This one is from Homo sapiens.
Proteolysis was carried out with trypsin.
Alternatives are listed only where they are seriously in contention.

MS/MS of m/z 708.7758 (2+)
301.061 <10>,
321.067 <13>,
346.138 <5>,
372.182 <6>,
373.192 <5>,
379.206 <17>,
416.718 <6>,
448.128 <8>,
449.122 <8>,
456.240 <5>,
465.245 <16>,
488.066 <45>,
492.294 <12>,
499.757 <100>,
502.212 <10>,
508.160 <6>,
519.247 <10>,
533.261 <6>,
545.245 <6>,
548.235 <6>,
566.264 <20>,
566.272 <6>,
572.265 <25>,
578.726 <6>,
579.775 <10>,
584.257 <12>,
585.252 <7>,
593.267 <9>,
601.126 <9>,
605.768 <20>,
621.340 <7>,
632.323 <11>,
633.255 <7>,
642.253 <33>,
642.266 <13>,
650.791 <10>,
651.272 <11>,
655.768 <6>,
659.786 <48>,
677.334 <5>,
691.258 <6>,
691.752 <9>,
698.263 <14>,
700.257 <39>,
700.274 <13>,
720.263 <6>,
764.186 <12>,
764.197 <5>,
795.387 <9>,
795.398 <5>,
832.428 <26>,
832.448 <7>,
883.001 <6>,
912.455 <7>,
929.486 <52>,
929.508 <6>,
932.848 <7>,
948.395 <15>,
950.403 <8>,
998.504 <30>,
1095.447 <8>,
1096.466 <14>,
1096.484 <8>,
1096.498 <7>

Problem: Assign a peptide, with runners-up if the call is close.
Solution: C[Carbamidomethyl]C[Carbamidomethyl]S[Phospho]PPNELGFR - confident

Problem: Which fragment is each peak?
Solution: b2 = 321.067; y3 = 379.206; y7^2 = 416.718; y8-18^2 = 456.240; y8^2 = 465.245; b3 = 488.066; y4 = 492.294; y9-98^2 = 499.757; y10-98^2 = 579.775; y5 = 621.340; p-98^2 = 659.786; p-17^2 = 700.257; y7 = 832.428; y8-17 = 912.455; y8 = 929.486; y9-98 = 998.504; y9 = 1096.484

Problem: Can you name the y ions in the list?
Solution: y3, y4, y5, y7, y8 and y9.

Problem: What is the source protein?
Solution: Histone-lysine N-methyltransferase SETD2 (SETD2, Q9BYW2), residues 530 to 540.